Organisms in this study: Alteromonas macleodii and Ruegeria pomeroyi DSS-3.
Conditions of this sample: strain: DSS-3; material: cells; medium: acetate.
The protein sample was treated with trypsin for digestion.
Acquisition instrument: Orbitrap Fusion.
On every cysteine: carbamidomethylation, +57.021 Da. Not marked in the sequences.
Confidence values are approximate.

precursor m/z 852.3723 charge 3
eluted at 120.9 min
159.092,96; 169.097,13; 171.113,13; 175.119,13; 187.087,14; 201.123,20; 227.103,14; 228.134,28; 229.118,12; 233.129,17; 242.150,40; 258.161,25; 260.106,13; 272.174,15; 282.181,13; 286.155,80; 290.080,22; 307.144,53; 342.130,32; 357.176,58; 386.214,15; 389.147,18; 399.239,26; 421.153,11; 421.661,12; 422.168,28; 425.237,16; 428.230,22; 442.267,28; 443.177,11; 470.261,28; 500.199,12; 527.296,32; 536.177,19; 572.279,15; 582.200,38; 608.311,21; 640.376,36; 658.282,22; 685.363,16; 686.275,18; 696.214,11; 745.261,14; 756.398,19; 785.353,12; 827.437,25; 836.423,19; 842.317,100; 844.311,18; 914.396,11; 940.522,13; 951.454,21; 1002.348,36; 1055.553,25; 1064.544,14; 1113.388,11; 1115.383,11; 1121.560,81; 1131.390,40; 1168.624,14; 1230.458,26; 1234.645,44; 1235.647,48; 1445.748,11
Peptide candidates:
1. VWLQIPEDTGWVECPYCDCK | firm
Modifications: only the fixed ones
Calculated mass: 2554.0967 Da
Precursor error: -0.6 ppm
Bonds covered: 12 of 19
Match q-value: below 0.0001
Neutral mass: 2554.095 Da
Order taken from the database: V1-W2, P6-W11, C19-K20
Explained peaks: imm. W at 159.09; internal VE-CO at 201.12; internal PE at 227.10; internal VE at 229.12; internal LQ at 242.15; a(2) at 258.16; b(2) at 286.16; internal EC at 290.08; y(2) at 307.14; internal PED at 342.13; internal VEC at 389.15; b(3) at 399.24; internal CPY at 421.15; y(6)(2+) at 421.66; y(3) at 422.17; internal WLQ at 428.23; internal PEDT at 443.18; internal PEDTG at 500.20; b(4) at 527.30; internal PYCD at 536.18; y(4) at 582.20; b(5) at 640.38; internal PEDTGW at 686.28; internal PYCDC at 696.21; y(5) at 745.26; y(6) at 842.32; y(7) at 1002.35; b(9)-H2O at 1064.54; y(8)-H2O at 1113.39; b(10)-H2O at 1121.56; y(8) at 1131.39; y(9) at 1230.46